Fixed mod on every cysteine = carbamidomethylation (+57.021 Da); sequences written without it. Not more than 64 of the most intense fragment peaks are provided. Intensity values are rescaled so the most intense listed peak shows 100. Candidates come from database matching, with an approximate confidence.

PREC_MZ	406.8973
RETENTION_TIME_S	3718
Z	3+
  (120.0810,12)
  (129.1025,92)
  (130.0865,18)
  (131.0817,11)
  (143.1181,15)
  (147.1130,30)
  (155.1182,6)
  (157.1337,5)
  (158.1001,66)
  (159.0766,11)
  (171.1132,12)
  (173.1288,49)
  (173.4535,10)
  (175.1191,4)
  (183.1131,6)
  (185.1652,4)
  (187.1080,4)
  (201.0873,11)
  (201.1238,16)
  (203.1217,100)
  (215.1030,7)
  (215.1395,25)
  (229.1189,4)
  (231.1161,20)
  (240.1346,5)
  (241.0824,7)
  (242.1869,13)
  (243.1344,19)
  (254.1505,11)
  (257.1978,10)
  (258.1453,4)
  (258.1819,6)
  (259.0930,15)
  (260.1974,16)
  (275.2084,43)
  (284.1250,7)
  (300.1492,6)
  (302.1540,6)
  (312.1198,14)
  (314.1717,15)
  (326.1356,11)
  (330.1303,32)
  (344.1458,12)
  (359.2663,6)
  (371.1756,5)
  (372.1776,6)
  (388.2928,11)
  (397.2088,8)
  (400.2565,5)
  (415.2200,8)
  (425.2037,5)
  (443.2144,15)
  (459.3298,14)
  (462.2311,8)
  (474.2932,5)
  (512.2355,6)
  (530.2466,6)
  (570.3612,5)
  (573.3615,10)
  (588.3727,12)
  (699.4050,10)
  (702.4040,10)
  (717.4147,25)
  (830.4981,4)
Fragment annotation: 147.1130 (y1); 275.2084 (y2); 388.2928 (y3); 459.3298 (y4); 588.3727 (y5); 717.4147 (y6); 830.4981 (y7); 231.1161 (b2); 302.1540 (b3); 129.1025 (y1-H2O); 130.0865 (y1-NH3); 257.1978 (y2-H2O); 258.1819 (y2-NH3); 570.3612 (y5-H2O); 699.4050 (y6-H2O); 371.1756 (b4-H2O); 203.1217 (a2); 240.1346 (internal-VAS-H2O); 258.1453 (internal-VAS); 312.1198 (internal-EEA-H2O); 314.1717 (internal-EAI); 330.1303 (internal-EEA); 372.1776 (internal-IEE); 443.2144 (internal-IEEA)
Best match: MVASIEEAIKK (very high, 99%)
Modified residues: none
Elemental formula: C53H95N13O17S
Calculated monoisotopic mass: 1217.6690 Da
Precursor mass error: +0.9 ppm
Explained intensity: 52%
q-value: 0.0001
Protein: Citrate lyase alpha chain (citF, D5RB15)
Organism: Fusobacterium nucleatum
Neutral mass: 1217.670 Da

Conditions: Species sampled: Fusobacterium nucleatum subsp. nucleatum ATCC 23726. Sample conditions: strain: ATCC 23726; material: cells; genome: NZ_CP028109.1. The protease used was trypsin. The fragmentation method was HCD, and the measurements were made on Orbitrap Fusion.